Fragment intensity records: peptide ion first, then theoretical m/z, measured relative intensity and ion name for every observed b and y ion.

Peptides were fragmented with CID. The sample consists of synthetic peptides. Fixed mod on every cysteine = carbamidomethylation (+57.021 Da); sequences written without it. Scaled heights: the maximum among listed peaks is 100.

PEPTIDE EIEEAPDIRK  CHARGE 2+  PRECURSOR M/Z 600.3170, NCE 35
243.13	6	b2
303.21	5	y2
314.69	3	y5 2+
350.21	4	y6 2+
372.18	6	b3
414.73	6	y7 2+
416.30	54	y3
479.25	32	y8 2+
501.22	9	b4
527.26	3	b9 2+
531.32	4	y4
535.80	13	y9 2+
572.26	18	b5
628.38	100	y5
669.31	1	b6
699.41	44	y6
784.34	7	b7
828.46	32	y7
897.42	1	b8
957.50	32	y8
1053.52	6	b9
1070.58	1	y9

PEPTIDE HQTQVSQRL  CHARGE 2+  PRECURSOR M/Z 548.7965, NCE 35
248.12	9	b4 2+
266.12	35	b2
288.20	6	y2
341.17	4	b6 2+
365.71	1	y6 2+
367.17	4	b3
416.24	4	y7 2+
416.26	4	y3
480.27	7	y8 2+
483.25	22	b8 2+
495.23	4	b4
503.29	29	y4
594.30	10	b5
602.36	13	y5
681.33	1	b6
730.42	17	y6
809.39	2	b7
831.47	100	y7
959.53	30	y8

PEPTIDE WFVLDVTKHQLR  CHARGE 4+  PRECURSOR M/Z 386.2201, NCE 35
175.12	8	y1
185.11	7	y4 3+
208.63	6	y3 2+
261.49	5	y6 3+
277.16	8	y4 2+
288.20	7	y2
294.52	93	y7 3+
332.86	23	y8 3+
334.15	10	b2
341.21	8	y5 2+
370.55	34	y9 3+
376.21	4	b9 3+
391.74	35	y6 2+
403.58	77	y10 3+
416.26	27	y3
433.22	5	b3
441.27	32	y7 2+
452.60	100	y11 3+
456.59	4	b11 3+
495.28	1	b8 2+
498.78	57	y8 2+
546.31	6	b4
553.32	16	y4
555.32	54	y9 2+
563.81	1	b9 2+
604.86	3	y10 2+
661.33	7	b5
678.39	1	y11 2+
681.42	1	y5
684.38	1	b11 2+
760.40	1	b6
782.46	1	y6
996.56	1	y8

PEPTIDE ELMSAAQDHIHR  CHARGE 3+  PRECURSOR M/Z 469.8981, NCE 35
175.12	1	y1
213.13	1	y3 2+
243.13	1	b2
281.66	1	y4 2+
312.18	1	y2
339.18	2	y5 2+
374.17	1	b3
403.21	8	y6 2+
425.26	5	y3
438.73	100	y7 2+
461.21	7	b4
474.24	13	y8 2+
492.22	1	b9 2+
517.76	43	y9 2+
532.24	1	b5
562.32	1	y4
583.28	19	y10 2+
603.28	1	b6
617.29	1	b11 2+
639.82	1	y11 2+
677.35	1	y5
731.34	1	b7
805.41	1	y6
846.37	1	b8
876.44	1	y7
947.48	1	y8
1034.51	1	y9

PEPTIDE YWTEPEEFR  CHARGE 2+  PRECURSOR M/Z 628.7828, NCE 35
322.19	24	y2
339.17	2	y5 2+
350.15	42	b2
451.20	10	b3
451.23	10	y3
454.21	1	y7 2+
547.25	4	y8 2+
580.24	19	b4
580.27	19	y4
677.29	55	b5
677.33	55	y5
806.34	20	b6
806.37	20	y6
907.42	100	y7
935.38	3	b7
1082.45	1	b8
1093.49	1	y8

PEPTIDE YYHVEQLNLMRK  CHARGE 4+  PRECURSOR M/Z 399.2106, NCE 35
145.42	1	y3 3+
147.11	3	y1
152.11	1	y2 2+
183.12	1	y4 3+
221.13	1	y5 3+
232.60	1	b3 2+
274.17	2	y4 2+
282.13	1	b4 2+
303.21	1	y2
327.13	1	b2
331.19	2	y5 2+
344.53	1	y8 3+
346.66	2	b5 2+
377.55	6	y9 3+
387.74	7	y6 2+
410.68	1	b6 2+
423.24	13	y10 3+
434.25	3	y3
451.77	6	y7 2+
464.19	4	b3
467.23	2	b7 2+
477.59	100	y11 3+
483.24	1	b11 3+
516.29	7	y8 2+
524.25	1	b8 2+
547.34	3	y4
563.26	3	b4
565.82	11	y9 2+
634.35	1	y10 2+
646.31	1	b10 2+
661.38	2	y5
692.30	1	b5
715.88	1	y11 2+
774.47	1	y6
820.36	1	b6
902.52	1	y7
933.45	1	b7
1031.57	1	y8
1047.49	1	b8

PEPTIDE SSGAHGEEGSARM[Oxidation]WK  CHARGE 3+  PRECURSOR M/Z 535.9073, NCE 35
167.10	1	y2 2+
175.07	3	b2
232.09	5	b3
249.11	1	b6 2+
303.13	4	b4
318.67	1	y4 2+
333.19	2	y2
354.19	2	y5 2+
378.15	1	b8 2+
397.70	1	y6 2+
426.21	41	y7 2+
440.19	20	b5
450.18	4	b10 2+
480.23	3	y3
485.70	15	b11 2+
490.73	32	y8 2+
497.21	13	b6
555.26	7	y9 2+
563.75	4	b12 2+
583.77	60	y10 2+
626.25	13	b7
636.33	2	y4
637.26	9	b13 2+
652.30	69	y11 2+
687.81	24	y12 2+
707.37	19	y5
716.33	100	y13 2+
730.30	23	b14 2+
755.30	14	b8
759.84	8	y14 2+
794.40	2	y6
812.32	2	b9
851.42	2	y7
899.35	1	b10
970.39	1	b11
980.46	1	y8
1109.50	1	y9
1126.49	1	b12
1166.53	1	y10
1273.52	1	b13

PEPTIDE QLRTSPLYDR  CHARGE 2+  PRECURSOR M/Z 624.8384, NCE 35
175.12	4	y1
242.15	1	b2
290.15	3	y2
293.67	1	b5 2+
332.18	1	y5 2+
342.20	2	b6 2+
398.25	7	b3
426.22	1	y7 2+
453.21	6	y3
480.27	1	b8 2+
499.30	3	b4
504.27	9	y8 2+
537.78	2	b9 2+
560.81	11	y9 2+
566.29	4	y4
586.33	15	b5
663.35	25	y5
683.38	1	b6
750.38	17	y6
796.47	19	b7
851.43	29	y7
959.53	15	b8
1007.53	1	y8
1074.56	100	b9
1120.61	1	y9

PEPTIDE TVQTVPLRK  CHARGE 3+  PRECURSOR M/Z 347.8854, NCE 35
147.11	8	y1
152.11	1	y2 2+
201.12	20	b2
257.18	1	y4 2+
303.21	2	y2
306.71	2	y5 2+
329.18	20	b3
357.24	22	y6 2+
416.30	3	y3
421.27	100	y7 2+
430.23	6	b4
448.27	8	b8 2+
529.30	1	b5
612.42	1	y5
713.47	3	y6